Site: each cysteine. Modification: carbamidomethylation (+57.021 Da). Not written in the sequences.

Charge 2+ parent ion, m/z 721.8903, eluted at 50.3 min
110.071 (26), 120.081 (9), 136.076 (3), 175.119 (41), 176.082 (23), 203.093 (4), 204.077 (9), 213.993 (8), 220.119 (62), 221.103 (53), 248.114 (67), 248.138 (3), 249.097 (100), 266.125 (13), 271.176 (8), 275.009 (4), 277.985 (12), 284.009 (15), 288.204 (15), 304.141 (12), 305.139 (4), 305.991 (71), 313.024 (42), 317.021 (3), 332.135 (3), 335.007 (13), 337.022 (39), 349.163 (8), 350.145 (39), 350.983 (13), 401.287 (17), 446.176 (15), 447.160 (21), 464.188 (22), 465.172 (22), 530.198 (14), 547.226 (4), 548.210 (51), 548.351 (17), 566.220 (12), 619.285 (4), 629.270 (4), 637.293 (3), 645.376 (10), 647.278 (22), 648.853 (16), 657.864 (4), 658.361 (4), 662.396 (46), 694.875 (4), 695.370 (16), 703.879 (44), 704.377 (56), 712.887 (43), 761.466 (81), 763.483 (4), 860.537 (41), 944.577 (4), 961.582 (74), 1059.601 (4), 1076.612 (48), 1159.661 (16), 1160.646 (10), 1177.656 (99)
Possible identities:
- QHTDTVVNFLIR (prob. 99%)
Molecular formula: C64H103N19O19 | Calculated monoisotopic mass: 1441.7678 Da | Precursor mass error: -1.2 ppm | Cleavages seen: 11 of 11 | From protein: Transformation/transcription domain-associated protein (TRRAP, Q9Y4A5) | Species: Homo sapiens | Measured neutral mass: 1441.766 Da
Peak annotations:
| m/z | ion |
|---|---|
| 110.07 | H immonium |
| 120.08 | F immonium |
| 175.12 | y1 |
| 248.11 | b2-H2O |
| 249.10 | b2-NH3 |
| 266.13 | b2 |
| 271.18 | y2-NH3 |
| 288.20 | y2 |
| 349.16 | b3-H2O |
| 350.15 | b3-NH3 |
| 401.29 | y3 |
| 464.19 | b4-H2O |
| 465.17 | b4-NH3 |
| 548.35 | y4 |
| 566.22 | b5-NH3 |
| 645.38 | y5-NH3 |
| 648.85 | y11-H2O++ |
| 657.86 | y11++ |
| 658.36 | y11++ isotope |
| 662.40 | y5 |
| 712.89 | precursor-H2O++ |
| 761.47 | y6 |
| 860.54 | y7 |
| 961.58 | y8 |
| 1076.61 | y9 |
| 1159.66 | y10-H2O |
| 1177.66 | y10 |

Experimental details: The material is from Homo sapiens. Proteolytic enzyme: trypsin. Ion dissociation was performed by HCD.